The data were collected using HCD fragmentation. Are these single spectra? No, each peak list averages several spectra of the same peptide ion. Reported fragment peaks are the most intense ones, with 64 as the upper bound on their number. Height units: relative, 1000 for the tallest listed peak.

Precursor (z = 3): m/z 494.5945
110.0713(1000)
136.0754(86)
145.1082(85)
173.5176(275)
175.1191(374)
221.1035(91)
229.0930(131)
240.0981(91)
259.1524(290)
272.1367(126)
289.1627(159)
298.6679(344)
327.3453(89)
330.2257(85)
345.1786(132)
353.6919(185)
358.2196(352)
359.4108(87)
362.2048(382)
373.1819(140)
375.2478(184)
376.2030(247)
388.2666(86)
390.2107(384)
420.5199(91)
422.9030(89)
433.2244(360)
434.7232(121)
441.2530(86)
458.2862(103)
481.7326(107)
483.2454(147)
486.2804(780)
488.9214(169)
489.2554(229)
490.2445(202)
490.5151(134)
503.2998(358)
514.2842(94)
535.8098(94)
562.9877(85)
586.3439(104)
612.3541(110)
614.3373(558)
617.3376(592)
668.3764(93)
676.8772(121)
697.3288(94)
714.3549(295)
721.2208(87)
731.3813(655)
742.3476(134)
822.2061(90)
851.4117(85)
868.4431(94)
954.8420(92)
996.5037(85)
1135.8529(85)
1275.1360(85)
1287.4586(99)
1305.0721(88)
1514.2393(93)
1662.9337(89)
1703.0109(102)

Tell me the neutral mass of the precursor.
M = (m/z − 1.00728) × 3 = 1480.762 Da.

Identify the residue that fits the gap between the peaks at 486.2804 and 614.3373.
Between the peaks lies a gap of 128.0569, matching glutamine (Q), for which the residue mass is 128.0586.

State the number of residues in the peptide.
It contains 11 residues.

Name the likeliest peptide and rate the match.
* (+144.10)-NVQQHNNITNR: 0.99

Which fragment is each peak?
immonium H at 110.0713, b3 at 486.2804, y6 at 731.3813, y5 at 617.3376, b4 at 614.3373, y3 at 390.2107, y1 at 175.1191, b6++ at 433.2244, y4 at 503.2998, b2 at 358.2196, y6-NH3 at 714.3549, b1 at 259.1524, b5++ at 376.2030, p-NH3+++ isotope at 489.2554, b7++ at 490.2445, p-NH3+++ at 488.9214, y2 at 289.1627, y3-NH3 at 373.1819, internal NN at 229.0930, y2-NH3 at 272.1367, y7++ at 434.7232, b7-NH3++ at 481.7326, a4 at 586.3439, a3 at 458.2862, y7 at 868.4431, y8 at 996.5037, a2 at 330.2257, y7-NH3 at 851.4117, whole tag at 145.1082

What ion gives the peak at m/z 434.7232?
mz=434.7232; ion=y7++; description=the last 7 residues (HNNITNR), charge 2+

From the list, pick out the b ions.
b1, b2, b3, b4, b5, b6 and b7.